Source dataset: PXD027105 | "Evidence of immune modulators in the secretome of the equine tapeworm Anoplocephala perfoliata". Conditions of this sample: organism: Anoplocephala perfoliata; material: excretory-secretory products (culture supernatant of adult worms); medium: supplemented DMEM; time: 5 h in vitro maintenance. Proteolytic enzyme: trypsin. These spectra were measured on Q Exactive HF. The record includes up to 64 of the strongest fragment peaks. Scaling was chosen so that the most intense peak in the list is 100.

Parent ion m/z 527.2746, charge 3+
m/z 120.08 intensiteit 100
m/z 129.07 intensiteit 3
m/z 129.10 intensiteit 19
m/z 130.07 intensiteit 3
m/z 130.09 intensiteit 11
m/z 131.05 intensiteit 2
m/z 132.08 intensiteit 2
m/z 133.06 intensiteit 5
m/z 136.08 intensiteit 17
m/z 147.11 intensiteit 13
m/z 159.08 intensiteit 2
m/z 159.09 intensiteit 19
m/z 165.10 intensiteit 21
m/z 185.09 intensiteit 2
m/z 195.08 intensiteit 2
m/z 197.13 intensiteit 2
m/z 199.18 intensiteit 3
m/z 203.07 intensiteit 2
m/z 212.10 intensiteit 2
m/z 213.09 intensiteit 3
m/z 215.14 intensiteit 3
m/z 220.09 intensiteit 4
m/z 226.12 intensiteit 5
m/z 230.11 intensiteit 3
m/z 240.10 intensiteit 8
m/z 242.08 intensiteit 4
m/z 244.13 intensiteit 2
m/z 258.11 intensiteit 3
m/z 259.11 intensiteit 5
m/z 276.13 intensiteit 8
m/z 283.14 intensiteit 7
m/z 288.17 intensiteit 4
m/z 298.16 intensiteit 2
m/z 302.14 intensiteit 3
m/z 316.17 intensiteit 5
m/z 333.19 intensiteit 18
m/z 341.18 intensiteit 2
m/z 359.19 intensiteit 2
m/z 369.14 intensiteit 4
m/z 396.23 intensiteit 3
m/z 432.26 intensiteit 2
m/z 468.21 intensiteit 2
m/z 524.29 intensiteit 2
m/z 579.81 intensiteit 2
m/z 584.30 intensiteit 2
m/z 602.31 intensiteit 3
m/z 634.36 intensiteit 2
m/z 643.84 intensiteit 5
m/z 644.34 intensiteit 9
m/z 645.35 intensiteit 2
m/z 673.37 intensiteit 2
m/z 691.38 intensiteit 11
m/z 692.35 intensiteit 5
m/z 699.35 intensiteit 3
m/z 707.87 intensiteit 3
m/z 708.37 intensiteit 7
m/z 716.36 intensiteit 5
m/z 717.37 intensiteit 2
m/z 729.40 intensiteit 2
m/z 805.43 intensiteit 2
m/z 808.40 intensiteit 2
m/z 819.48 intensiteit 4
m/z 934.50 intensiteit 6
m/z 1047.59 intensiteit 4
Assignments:
m/z 147.11: y1 +K
m/z 333.19: y2 +W
m/z 432.26: y3 +V
m/z 634.36: y5 +TT
m/z 691.38: y6 +G
m/z 819.48: y7 +K
m/z 934.50: y8 +D
m/z 1047.59: y9 +I
m/z 524.29: y9^2
m/z 276.13: b2 +FQ
m/z 129.10: y1-H2O
m/z 130.09: y1-NH3
m/z 316.17: y2-NH3
m/z 673.37: y6-H2O
m/z 579.81: y10-H2O^2
m/z 643.84: y11-H2O^2
m/z 644.34: y11-NH3^2
m/z 707.87: y12-H2O^2
m/z 259.11: b2-NH3
m/z 159.08: int(GT)
m/z 230.11: int(QE-CO)
m/z 240.10: int(QE-H2O)
m/z 244.13: int(DK)
m/z 258.11: int(QE)
m/z 359.19: int(GTTV)
m/z 120.08: Imm-F
m/z 159.09: Imm-W
Top candidate: FQQEIDKGTTVWK, probability 99%
Precursor mass error: -1.4 ppm | Cleavages seen: 9 of 12 | Measured neutral mass: 1578.802 Da | Stretches of unproven order: F1-Q2, Q3-E4